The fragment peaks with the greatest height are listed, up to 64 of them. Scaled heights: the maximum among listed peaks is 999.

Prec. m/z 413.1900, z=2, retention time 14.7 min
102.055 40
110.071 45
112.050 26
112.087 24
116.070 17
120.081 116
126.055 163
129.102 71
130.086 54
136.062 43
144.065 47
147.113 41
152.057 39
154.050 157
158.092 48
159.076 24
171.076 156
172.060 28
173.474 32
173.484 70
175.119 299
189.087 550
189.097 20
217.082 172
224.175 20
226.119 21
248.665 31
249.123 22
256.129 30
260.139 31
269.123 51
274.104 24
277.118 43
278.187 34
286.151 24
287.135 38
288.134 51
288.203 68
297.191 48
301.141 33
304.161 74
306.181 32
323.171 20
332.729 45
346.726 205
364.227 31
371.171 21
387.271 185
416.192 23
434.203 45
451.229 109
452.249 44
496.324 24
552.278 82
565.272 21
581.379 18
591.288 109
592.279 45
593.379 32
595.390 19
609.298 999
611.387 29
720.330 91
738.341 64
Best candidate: SEGTFER (99%)
Modified residues: none | Precursor mass error: -1.2 ppm | Intensity explained: 57% | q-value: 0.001 | Source protein: 2,3-bisphosphoglycerate-independent phosphoglycerate mutase (gpmI, T0D0V9) | Position in protein: 2-8 | Protein's organism: Alicyclobacillus acidoterrestris | Observed mass: 824.365 Da | Order taken from the database: none
Identified fragments:
y1 +R: 175.119
y2 +E: 304.161
y3 +F: 451.229
y4 +T: 552.278
y5 +G: 609.298
y6 +E: 738.341
b2 +SE: 217.082
b3 +G: 274.104
y1-NH3: 158.092
y2-H2O: 286.151
y2-NH3: 287.135
y3-NH3: 434.203
y5-H2O: 591.288
y6-H2O: 720.330
a2: 189.087
int(GT): 159.076
int(TF): 249.123
int(FE): 277.118
imm(E): 102.055
imm(R-NH3): 112.087
imm(F): 120.081

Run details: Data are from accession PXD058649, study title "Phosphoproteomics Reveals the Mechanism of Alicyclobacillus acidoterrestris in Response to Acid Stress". The sample comes from Alicyclobacillus acidoterrestris. The protein sample was treated with trypsin for digestion. Instrument and fragmentation method: Q Exactive HF, HCD.